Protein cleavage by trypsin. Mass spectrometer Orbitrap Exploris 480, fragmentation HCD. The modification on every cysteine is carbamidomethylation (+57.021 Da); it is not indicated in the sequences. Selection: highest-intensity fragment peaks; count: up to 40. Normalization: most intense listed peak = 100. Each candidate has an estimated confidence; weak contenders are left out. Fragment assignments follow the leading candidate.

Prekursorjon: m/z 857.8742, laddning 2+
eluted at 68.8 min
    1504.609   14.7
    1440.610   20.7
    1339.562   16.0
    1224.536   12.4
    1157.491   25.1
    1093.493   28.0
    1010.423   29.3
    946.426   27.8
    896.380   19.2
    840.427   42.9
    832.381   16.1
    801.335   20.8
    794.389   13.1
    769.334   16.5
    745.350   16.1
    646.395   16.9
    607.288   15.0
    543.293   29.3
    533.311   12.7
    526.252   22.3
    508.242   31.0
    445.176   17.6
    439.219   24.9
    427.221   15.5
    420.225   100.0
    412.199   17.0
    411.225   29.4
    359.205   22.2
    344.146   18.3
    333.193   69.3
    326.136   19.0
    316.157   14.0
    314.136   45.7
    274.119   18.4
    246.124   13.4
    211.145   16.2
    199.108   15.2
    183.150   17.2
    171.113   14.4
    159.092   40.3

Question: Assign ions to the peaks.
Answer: y3 +PSR = 359.205; y5 +TM[Oxidation] = 607.288; y8 +SSD = 896.380; y9 +N = 1010.423; y10 +F = 1157.491; y13 +TDM = 1504.609; y14^2 +P = 801.335; b2 +IP = 211.145; b4 +TD = 427.221; y5-64 = 543.293; y7-64 = 745.350; y8-64 = 832.381; y9-64 = 946.426; y10-64 = 1093.493; y11-64 = 1224.536; y12-64 = 1339.562; y13-64 = 1440.610; y14-64^2 = 769.334; a2 = 183.150; internal PTD = 314.136; internal PTDM = 445.176

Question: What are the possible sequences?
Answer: IPTDMFNSSDTM[Oxidation]PSR
Est. probability: 0.99
Runners-up: nothing close

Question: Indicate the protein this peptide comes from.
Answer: Arylphorin (100862800, G9I6Y1), residues 592 to 606; number of other genes with the same peptide: 1.

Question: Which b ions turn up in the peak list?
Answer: b2 and b4.

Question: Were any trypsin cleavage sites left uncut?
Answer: No, none.